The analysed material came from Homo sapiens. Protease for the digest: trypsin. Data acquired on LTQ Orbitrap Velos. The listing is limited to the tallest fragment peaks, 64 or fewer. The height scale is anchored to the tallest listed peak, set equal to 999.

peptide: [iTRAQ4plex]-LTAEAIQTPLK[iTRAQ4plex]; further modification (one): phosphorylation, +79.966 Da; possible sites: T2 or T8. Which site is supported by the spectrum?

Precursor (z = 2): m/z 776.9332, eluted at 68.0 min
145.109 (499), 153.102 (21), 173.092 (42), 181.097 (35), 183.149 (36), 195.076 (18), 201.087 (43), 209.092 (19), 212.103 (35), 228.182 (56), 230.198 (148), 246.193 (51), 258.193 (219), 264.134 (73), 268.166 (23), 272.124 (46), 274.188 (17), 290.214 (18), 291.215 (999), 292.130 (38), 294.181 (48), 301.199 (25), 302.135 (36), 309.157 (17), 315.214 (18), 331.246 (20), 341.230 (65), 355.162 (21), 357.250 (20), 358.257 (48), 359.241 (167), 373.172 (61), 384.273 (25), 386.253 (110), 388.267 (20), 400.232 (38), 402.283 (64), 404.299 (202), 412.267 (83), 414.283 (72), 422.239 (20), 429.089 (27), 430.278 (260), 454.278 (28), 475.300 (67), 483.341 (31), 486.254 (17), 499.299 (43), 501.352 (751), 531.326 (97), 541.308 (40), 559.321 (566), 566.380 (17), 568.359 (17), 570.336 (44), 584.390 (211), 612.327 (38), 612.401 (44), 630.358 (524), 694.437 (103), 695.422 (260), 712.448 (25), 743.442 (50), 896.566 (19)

A modification at T8 accounts for b3 at 430.278, b4 at 559.321 and b5 at 630.358, whereas one at T2 does not. The site is T8: [iTRAQ4plex]-LTAEAIQT[Phospho]PLK[iTRAQ4plex].

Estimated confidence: confident
Marked peaks: {"y1": 291.22, "y2": 404.30, "y3": 501.35, "b1": 258.19, "b2": 359.24, "b3": 430.28, "b4": 559.32, "b5": 630.36, "b6": 743.44, "y1-NH3": 274.19, "y3-H2O": 483.34, "y4-H3PO4": 584.39, "y5-H3PO4": 712.45, "y7-H3PO4": 896.57, "b2-H2O": 341.23, "b3-H2O": 412.27, "b4-H2O": 541.31, "a1": 230.20, "a2": 331.25, "a3": 402.28, "a4": 531.33, "internal-TA": 173.09, "internal-AE": 201.09, "internal-AEA": 272.12, "internal-TAE": 302.14, "internal-TAEA": 373.17, "intact tag": 145.11}